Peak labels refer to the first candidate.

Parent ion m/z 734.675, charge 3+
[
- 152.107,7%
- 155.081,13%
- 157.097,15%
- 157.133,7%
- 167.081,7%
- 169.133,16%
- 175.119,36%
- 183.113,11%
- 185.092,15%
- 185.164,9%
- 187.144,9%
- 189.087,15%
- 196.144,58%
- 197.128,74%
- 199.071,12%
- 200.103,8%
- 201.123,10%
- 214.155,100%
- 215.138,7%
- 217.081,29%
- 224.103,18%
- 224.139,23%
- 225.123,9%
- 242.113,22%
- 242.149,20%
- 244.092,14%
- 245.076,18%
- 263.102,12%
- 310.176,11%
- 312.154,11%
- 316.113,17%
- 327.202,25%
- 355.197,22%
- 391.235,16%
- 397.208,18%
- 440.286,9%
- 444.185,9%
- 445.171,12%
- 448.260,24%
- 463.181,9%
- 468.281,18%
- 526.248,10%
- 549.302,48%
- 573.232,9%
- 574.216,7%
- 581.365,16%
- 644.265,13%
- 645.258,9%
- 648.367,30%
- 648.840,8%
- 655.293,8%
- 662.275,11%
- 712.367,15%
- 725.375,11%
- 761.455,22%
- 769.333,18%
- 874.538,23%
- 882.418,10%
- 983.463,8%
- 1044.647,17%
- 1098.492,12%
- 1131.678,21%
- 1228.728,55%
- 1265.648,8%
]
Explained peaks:
310.176	y2
397.208	y3
526.248	y4
655.293	y5
769.333	y6
882.418	y7
983.463	y8
1098.492	y9
200.103	b2
662.275	b6
444.185	b4-H2O
445.171	b4-NH3
573.232	b5-H2O
574.216	b5-NH3
644.265	b6-H2O
645.258	b6-NH3
Top candidate: QAFDEAISELDTLNEESYK (90%)
Formula: C95H144N22O38; Explained intensity: 15%; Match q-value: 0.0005; Observed mass: 2201.003 Da; Order taken from the database: Q1-A2, F3-A6, I7-L10, Y18-K19
Likely also present: QLPSGLLLVTGPFK, 2+, precursor 735.44. Ions: b2 242.149, y3 391.235, y5 549.302, y6 648.367, y7 761.455, y8 874.538, y10 1044.647, y11 1131.678, y12 1228.728

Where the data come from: The digesting enzyme was trypsin. Fragmentation: HCD.